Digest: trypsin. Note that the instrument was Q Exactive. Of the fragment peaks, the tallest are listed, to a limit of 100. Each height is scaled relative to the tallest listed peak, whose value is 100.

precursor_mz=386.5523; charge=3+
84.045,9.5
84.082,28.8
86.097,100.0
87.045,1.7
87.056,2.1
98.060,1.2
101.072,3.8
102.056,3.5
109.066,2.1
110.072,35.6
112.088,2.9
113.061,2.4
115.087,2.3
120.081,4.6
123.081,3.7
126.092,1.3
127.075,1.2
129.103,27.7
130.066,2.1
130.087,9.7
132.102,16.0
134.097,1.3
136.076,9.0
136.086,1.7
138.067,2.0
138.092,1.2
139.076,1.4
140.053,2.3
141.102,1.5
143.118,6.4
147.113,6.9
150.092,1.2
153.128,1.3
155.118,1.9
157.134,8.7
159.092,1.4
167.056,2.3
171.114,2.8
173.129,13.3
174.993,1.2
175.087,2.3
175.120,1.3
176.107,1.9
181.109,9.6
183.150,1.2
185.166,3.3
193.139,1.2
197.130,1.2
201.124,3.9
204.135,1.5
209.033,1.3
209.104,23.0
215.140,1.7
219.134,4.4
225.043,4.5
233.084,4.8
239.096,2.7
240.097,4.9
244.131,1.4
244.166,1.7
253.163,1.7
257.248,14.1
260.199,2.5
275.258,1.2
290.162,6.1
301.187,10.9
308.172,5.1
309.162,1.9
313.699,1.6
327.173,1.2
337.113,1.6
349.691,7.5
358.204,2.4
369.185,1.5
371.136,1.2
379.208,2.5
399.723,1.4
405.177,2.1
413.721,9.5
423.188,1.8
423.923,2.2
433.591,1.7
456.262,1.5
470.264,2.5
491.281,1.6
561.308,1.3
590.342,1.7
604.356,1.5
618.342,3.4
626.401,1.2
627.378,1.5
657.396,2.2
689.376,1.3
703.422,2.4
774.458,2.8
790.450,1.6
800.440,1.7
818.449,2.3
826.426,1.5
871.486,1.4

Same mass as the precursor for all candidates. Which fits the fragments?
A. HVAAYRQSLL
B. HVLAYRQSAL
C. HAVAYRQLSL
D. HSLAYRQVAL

C, that is, HAVAYRQLSL. Matched b and y ions: 6 for A, 1 for B, 9 for C and 1 for D.

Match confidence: 99%
Fragment annotation: 86.097 is imm L/I, 110.072 is imm H, 209.104 is b2, 132.102 is y1, 181.109 is a2, 413.721 is b7(2+), 84.045 is imm Q-NH3, 136.076 is imm Y, 349.691 is b6(2+), 143.118 is AV-CO internal, 290.162 is b3-H2O, 308.172 is b3, 219.134 is y2, 201.124 is y2-H2O, 101.072 is imm Q, 112.088 is imm R-NH3, 171.114 is AV internal, 379.208 is b4, 470.264 is b8(2+), 826.426 is b7